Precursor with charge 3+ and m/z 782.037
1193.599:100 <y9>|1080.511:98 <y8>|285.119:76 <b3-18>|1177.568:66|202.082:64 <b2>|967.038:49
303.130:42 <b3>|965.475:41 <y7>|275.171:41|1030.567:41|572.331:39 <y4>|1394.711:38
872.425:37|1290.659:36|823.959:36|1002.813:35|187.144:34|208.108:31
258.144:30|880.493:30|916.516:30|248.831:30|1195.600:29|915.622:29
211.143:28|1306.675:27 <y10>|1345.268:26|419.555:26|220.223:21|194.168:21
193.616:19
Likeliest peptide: SNTIFSDGESLLDTYEHLFR [90%]
Calculated monoisotopic mass: 2343.1019 Da
Explained intensity: 39%
Backbone bonds with an ion: 7 of 19
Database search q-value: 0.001
Protein's organism: Chlorobaculum tepidum

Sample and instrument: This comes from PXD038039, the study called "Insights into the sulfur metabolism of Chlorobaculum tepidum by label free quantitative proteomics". The sample under study is from Chlorobaculum tepidum TLS. Experimental condition: material: whole cell lysate; time: 40 hours post incubation. The sample was digested using trypsin. Fragmentation used: HCD.